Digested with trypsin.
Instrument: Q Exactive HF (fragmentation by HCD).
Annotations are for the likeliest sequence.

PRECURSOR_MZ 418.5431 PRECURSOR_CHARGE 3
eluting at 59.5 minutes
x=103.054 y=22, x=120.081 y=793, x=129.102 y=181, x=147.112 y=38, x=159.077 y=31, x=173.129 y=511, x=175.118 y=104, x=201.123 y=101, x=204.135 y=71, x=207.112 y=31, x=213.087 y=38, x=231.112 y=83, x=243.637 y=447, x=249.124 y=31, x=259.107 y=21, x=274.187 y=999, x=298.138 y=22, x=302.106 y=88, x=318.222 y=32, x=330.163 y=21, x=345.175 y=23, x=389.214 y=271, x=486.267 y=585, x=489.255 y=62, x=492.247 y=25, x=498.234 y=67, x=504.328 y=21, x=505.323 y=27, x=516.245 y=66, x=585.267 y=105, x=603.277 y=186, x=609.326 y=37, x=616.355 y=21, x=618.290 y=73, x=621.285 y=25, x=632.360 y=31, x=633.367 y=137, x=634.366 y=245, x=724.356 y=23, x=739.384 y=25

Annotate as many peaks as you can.
175.118 -> y1 | 274.187 -> y2 | 389.214 -> y3 | 486.267 -> y4 | 243.637 -> y4^2+ | 489.255 -> y8^2+ | 621.285 -> b5 | 259.107 -> b2-18 | 516.245 -> b4-18 | 603.277 -> b5-18 | 249.124 -> a2 | 213.087 -> internal-PD | 345.175 -> internal-KES | 492.247 -> internal-FKES | 120.081 -> F immonium

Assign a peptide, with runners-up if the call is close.
EFKESFPDVR
Conf.: confident, 99%

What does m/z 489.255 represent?
m/z 489.255 represents y8^2+, namely the last 8 residues (KESFPDVR), charge 2+.

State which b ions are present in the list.
b5.